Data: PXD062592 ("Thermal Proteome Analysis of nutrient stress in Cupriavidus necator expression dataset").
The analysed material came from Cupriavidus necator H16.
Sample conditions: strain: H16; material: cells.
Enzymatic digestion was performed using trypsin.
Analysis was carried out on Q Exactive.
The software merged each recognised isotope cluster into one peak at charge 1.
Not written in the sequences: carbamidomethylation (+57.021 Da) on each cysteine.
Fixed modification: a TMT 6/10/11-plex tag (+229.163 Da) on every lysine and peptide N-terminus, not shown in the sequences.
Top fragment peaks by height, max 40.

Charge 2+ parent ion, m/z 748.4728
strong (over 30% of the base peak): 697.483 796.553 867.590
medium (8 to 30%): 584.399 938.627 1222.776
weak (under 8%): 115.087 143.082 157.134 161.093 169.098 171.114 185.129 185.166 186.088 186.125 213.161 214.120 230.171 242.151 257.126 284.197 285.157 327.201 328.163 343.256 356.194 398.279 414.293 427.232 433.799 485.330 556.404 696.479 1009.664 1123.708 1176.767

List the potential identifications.
* IAAVIVAAANVIAA, 99%

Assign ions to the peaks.
143.082 y2-H2O | 157.134 IA-CO internal | 161.093 y2 | 171.114 AV internal | 185.129 IA internal | 185.166 VI-CO internal | 186.088 AN internal | 186.125 NV-CO internal | 213.161 VI internal | 214.120 NV internal | 230.171 whole tag | 242.151 AAV internal | 257.126 AAN internal | 284.197 AVI internal | 285.157 ANV internal | 328.163 AAAN internal | 343.256 b1 | 356.194 AANV internal | 414.293 b2 | 485.330 b3 | 556.404 a4 | 584.399 b4 | 697.483 b5 | 796.553 b6 | 867.590 b7 | 938.627 b8 | 1009.664 b9 | 1123.708 b10 | 1222.776 b11